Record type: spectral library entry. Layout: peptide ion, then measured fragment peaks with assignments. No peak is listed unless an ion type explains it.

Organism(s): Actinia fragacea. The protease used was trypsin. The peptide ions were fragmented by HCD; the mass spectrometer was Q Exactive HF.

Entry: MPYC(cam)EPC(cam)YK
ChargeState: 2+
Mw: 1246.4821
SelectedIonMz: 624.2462
peaks:
  102.056: 13  # Imm-E
  104.053: 70  # Imm-M
  129.103: 45  # y1-H2O
  130.087: 16  # y1-NH3
  133.043: 10  # Imm-C(cam)
  136.076: 77  # Imm-Y
  147.113: 30  # y1
  201.106: 19  # a2
  229.101: 11  # b2
  233.129: 48  # int(PY-CO)
  258.091: 15  # int(PC(cam))
  261.124: 22  # int(PY)
  290.081: 7  # int(C(cam)E)
  310.176: 16  # y2
  324.101: 6  # int(YC(cam))
  392.164: 18  # b3
  421.154: 20  # int(PYC(cam))
  470.205: 9  # y3
  510.199: 5  # y7(2+)
  550.196: 14  # int(PYC(cam)E)
  552.195: 4  # b4
  558.728: 72  # y8(2+)
  567.260: 100  # y4
  678.292: 16  # y5-H2O
  681.234: 8  # b5
  696.302: 15  # y5
  839.307: 5  # y6-NH3
  856.332: 70  # y6
  1019.395: 66  # y7
  1116.447: 41  # y8
Conf.: highly likely

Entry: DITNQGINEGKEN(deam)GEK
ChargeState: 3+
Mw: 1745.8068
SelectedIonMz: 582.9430
peaks:
  101.072: 13  # Imm-Q
  102.056: 7  # Imm-E
  129.103: 51  # y1-H2O
  130.087: 12  # y1-NH3
  147.113: 21  # y1
  201.124: 100  # a2
  229.119: 12  # b2
  258.146: 4  # y2-H2O
  330.166: 3  # b3
  333.177: 11  # y3
  401.178: 3  # int(TNQG)
  414.199: 3  # int(GINE)
  448.204: 8  # y4
  559.237: 4  # y5-H2O
  577.247: 6  # y5
  588.279: 4  # y11(2+)
  643.302: 4  # y12-H2O(2+)
  643.802: 6  # y12-NH3(2+)
  652.307: 3  # y12(2+)
  709.330: 3  # y13(2+)
  759.855: 6  # y14(2+)
  762.363: 6  # y7
  891.404: 5  # y8
  988.429: 3  # y9-NH3
  1005.449: 11  # y9
  1175.553: 6  # y11
Conf.: almost certain

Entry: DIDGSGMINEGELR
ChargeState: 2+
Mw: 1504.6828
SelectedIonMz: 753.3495
peaks:
  102.056: 4  # Imm-E
  104.053: 5  # Imm-M
  145.061: 3  # int(GS)
  173.056: 4  # int(DG)
  175.119: 13  # y1
  187.072: 2  # int(EG)
  201.124: 100  # a2
  215.139: 3  # int(EL-CO)
  229.119: 21  # b2
  242.077: 3  # int(DGS-H2O)
  243.134: 8  # int(EL)
  244.093: 2  # int(NE)
  260.088: 4  # int(DGS)
  286.140: 2  # int(IDG)
  288.203: 15  # y2
  317.109: 4  # int(DGSG)
  344.146: 10  # b3
  383.156: 2  # b4-H2O
  401.167: 5  # b4
  417.246: 2  # y3
  474.267: 17  # y4
  527.207: 4  # b6-H2O
  545.220: 3  # b6
  603.310: 10  # y5
  658.248: 2  # b7-H2O
  676.260: 2  # b7
  700.325: 4  # y6-NH3
  717.352: 39  # y6
  813.407: 2  # y7-NH3
  830.437: 36  # y7
  961.477: 14  # y8
  1018.498: 39  # y9
  1105.531: 14  # y10
  1144.538: 2  # y11-H2O
  1145.533: 2  # y11-NH3
  1162.550: 25  # y11
  1259.563: 4  # y12-H2O
  1260.569: 5  # y12-H2O M+1
  1277.577: 32  # y12
Conf.: almost certain

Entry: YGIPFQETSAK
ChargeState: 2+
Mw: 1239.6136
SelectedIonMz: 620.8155
peaks:
  101.072: 6  # Imm-Q
  102.056: 9  # Imm-E
  120.081: 21  # Imm-F
  129.103: 41  # y1-H2O
  130.087: 11  # y1-NH3
  136.076: 45  # Imm-Y
  143.118: 3  # int(GI-CO)
  147.113: 19  # y1
  171.113: 3  # int(GI)
  183.150: 7  # int(IP-CO)
  193.097: 7  # a2
  200.139: 3  # y2-H2O
  201.124: 15  # y2-NH3
  211.144: 5  # int(IP)
  217.134: 23  # int(PF-CO)
  218.150: 2  # y2
  221.092: 42  # b2
  245.129: 13  # int(PF)
  258.108: 3  # int(QE)
  305.182: 6  # y3
  306.181: 3  # a3
  334.176: 5  # b3
  373.188: 11  # int(PFQ)
  406.230: 12  # y4
  454.230: 57  # y8(2+)
  502.230: 7  # int(PFQE)
  535.272: 12  # y5
  603.275: 5  # int(PFQET)
  645.315: 4  # y6-H2O
  646.307: 7  # y6-NH3
  663.330: 22  # y6
  690.310: 4  # int(PFQETS)
  810.399: 29  # y7
  889.437: 5  # y8-H2O
  907.451: 100  # y8
Conf.: almost certain

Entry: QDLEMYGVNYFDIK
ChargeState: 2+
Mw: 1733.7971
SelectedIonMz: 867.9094
peaks:
  101.071: 36  # a1
  102.055: 46  # Imm-E
  104.054: 15  # Imm-M
  120.081: 40  # Imm-F
  129.103: 47  # y1-H2O
  130.087: 33  # y1-NH3
  136.076: 68  # Imm-Y
  147.113: 57  # y1
  216.099: 23  # a2
  226.083: 21  # b2-H2O
  227.067: 20  # b2-NH3
  244.094: 77  # b2
  260.197: 61  # y2
  339.166: 14  # b3-H2O
  340.151: 60  # b3-NH3
  357.177: 42  # b3
  375.225: 31  # y3
  468.210: 38  # b4-H2O
  469.193: 65  # b4-NH3
  486.222: 21  # b4
  522.292: 22  # y4
  540.208: 22  # int(NYFD)
  685.355: 37  # y5
  799.400: 31  # y6
  858.907: 20  # prec-H2O(2+)
  955.489: 100  # y8
  1118.557: 80  # y9
  1249.590: 43  # y10
  1378.629: 25  # y11
  1491.736: 16  # y12
Conf.: almost certain

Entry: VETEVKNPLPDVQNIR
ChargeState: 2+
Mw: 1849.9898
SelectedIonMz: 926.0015
peaks:
  175.119: 6  # y1
  201.124: 6  # a2
  203.103: 2  # int(ET-CO)
  211.144: 2  # int(PL)
  212.104: 2  # int(NP)
  213.087: 4  # int(PD)
  228.134: 2  # int(VQ)
  228.171: 10  # int(VK)
  229.119: 13  # b2
  231.098: 11  # int(ET)
  243.145: 2  # int(KN)
  288.204: 2  # y2
  312.156: 4  # b3-H2O
  325.188: 3  # int(NPL)
  330.167: 19  # b3
  342.130: 4  # int(ETE-H2O)
  342.214: 3  # int(VKN)
  360.140: 4  # int(ETE)
  431.213: 4  # a4
  441.199: 18  # b4-H2O
  453.283: 4  # int(KNPL)
  459.209: 33  # b4
  530.278: 7  # a5
  540.268: 8  # b5-H2O
  558.277: 14  # b5
  629.373: 21  # y5
  647.368: 6  # y11(2+)
  647.867: 7  # y11(2+) M+1
  686.373: 3  # b6
  696.901: 4  # y12(2+)
  744.395: 2  # y6
  782.404: 10  # b14(2+)
  783.390: 9  # b7-NH3
  800.415: 25  # b7
  803.433: 2  # y14-NH3(2+)
  811.945: 3  # y14(2+)
  812.445: 3  # y14(2+) M+1
  841.453: 41  # y7
  917.000: 2  # prec-H2O(2+)
  917.496: 9  # prec-NH3(2+)
  917.992: 13  # prec-NH3(2+) M+1
  954.532: 5  # y8
  1010.550: 6  # b9
  1034.556: 2  # y9-NH3
  1051.589: 100  # y9
  1148.612: 5  # y10-NH3
  1165.631: 55  # y10
  1293.728: 25  # y11
  1304.684: 2  # b12-NH3
  1392.786: 4  # y12
  1393.792: 4  # y12 M+1
  1521.827: 2  # y13
  1622.872: 2  # y14
Conf.: almost certain